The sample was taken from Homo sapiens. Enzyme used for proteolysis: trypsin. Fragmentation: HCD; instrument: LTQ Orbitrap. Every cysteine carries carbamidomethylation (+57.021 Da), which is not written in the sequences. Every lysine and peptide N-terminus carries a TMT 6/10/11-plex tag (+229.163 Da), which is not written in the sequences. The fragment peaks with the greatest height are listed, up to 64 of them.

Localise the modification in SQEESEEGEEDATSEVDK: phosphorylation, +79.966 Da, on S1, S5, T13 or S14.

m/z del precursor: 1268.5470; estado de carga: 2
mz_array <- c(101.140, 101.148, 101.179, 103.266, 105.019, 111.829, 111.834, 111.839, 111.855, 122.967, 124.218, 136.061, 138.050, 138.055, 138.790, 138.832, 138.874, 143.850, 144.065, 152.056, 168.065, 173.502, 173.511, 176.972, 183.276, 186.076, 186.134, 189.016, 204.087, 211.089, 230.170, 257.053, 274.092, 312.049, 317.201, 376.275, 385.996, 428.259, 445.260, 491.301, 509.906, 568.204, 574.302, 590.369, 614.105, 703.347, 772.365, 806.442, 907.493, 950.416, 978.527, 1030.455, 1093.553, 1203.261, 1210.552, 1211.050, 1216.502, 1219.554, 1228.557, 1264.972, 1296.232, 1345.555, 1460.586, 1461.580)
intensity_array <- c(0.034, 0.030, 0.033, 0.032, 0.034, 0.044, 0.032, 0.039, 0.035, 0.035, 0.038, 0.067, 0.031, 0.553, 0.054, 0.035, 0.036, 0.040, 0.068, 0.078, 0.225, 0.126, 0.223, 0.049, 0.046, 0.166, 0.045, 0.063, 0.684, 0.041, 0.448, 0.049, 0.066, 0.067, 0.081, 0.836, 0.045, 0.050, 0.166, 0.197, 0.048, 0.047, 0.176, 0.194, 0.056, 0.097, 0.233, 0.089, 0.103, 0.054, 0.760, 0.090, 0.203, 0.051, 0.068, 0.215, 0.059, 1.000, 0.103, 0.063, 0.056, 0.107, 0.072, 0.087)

The site that agrees with b2 at 445.260, b3 at 574.302 and b4 at 703.347 is S5 and not S1. Take y6 at 907.493, y7 at 978.527 and y8 at 1093.553: this evidence fits S5 and not T13. Take y6 at 907.493, y7 at 978.527 and y8 at 1093.553: this evidence fits S5 and not S14. Assigned site S5: SQEES[+79.9663]EEGEEDATSEVDK.

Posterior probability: 99%
Ion assignments: 1219.554 (precursor-H3PO4 2+); 376.275 (y1); 978.527 (y7); 230.170 (cleaved tag); 772.365 (b5-H3PO4); 1093.553 (y8); 491.301 (y2); 590.369 (y3); 574.302 (b3); 445.260 (b2); 1345.555 (b10-H3PO4); 907.493 (y6); 703.347 (b4); 1030.455 (b7-H3PO4); 806.442 (y5); 1461.580 (b11-H3PO4 isotope); 317.201 (b1); 1460.586 (b11-H3PO4); 1216.502 (b9-H3PO4)